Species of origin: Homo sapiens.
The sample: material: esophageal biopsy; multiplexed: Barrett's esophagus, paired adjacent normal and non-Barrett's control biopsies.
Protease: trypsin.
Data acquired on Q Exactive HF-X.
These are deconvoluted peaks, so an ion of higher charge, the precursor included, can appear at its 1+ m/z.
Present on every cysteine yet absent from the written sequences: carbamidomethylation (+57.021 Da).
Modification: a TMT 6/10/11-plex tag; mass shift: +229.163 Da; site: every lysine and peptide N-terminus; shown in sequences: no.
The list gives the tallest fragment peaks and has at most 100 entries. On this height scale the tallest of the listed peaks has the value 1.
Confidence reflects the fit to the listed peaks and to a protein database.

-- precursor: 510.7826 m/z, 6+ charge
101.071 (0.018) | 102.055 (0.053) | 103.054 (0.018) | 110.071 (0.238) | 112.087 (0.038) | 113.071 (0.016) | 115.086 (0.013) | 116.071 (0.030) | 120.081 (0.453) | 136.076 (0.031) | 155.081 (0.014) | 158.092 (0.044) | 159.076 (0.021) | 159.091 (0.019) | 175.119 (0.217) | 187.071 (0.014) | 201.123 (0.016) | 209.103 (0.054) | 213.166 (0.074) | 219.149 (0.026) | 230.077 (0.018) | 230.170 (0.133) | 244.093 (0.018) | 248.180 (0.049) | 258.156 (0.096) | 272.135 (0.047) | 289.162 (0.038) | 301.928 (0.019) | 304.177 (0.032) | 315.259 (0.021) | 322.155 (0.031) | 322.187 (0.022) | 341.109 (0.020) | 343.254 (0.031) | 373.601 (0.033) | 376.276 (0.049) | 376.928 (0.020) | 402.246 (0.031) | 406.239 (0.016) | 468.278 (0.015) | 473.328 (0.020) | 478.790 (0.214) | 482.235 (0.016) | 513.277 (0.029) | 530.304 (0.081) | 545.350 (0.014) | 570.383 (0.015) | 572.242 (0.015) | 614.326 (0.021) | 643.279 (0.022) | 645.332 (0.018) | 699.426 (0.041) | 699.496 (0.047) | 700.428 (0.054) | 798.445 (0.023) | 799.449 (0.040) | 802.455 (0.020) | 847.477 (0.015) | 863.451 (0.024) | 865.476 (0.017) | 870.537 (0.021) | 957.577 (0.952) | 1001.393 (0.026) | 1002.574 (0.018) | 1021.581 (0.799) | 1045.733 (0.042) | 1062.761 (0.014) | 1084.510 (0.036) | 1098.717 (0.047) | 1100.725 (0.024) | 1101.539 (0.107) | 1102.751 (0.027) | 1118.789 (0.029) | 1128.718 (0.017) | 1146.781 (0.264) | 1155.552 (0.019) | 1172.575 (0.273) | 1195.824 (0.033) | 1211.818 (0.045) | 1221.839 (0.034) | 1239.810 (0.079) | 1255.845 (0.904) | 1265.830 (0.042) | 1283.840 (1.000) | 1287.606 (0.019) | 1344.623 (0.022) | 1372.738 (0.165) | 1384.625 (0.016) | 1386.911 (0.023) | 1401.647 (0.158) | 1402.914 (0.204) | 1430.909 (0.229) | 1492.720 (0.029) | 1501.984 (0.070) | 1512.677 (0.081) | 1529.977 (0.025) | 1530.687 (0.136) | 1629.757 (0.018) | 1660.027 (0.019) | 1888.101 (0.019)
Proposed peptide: KKTTHFVEGGDAGNREDQINR
Reliability: high, 99%
PTMs: only the fixed ones; Mass error: +0.1 ppm; Bonds covered: 15 of 20; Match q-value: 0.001; Organism: Homo sapiens; Residues whose order the peaks leave open: K1-T3, G13-E16
Peak assignments: {"imm Q": 101.071, "imm E": 102.055, "imm H": 110.071, "imm R-NH3": 112.087, "imm F": 120.081, "y1-NH3": 158.092, "int. EG-CO": 159.076, "y1": 175.119, "int. EG": 187.071, "int. GGD": 230.077, "cleaved tag": 230.170, "int. DQ": 244.093, "y2-NH3": 272.135, "y2": 289.162, "y3": 402.246, "y4-NH3": 513.277, "y4": 530.304, "y5": 645.332, "b3": 1045.733, "y9-NH3": 1084.510, "y9": 1101.539, "a4": 1118.789, "b4": 1146.781, "y10-NH3": 1155.552, "y10": 1172.575, "a5": 1255.845, "b5-H2O": 1265.830, "b5": 1283.840, "y11": 1287.606, "y12": 1344.623, "y13-NH3": 1384.625, "y13": 1401.647, "a6": 1402.914, "b6": 1430.909, "a7": 1501.984, "y14-H2O": 1512.677, "b7": 1529.977, "y14": 1530.687, "y15": 1629.757, "b11": 1888.101}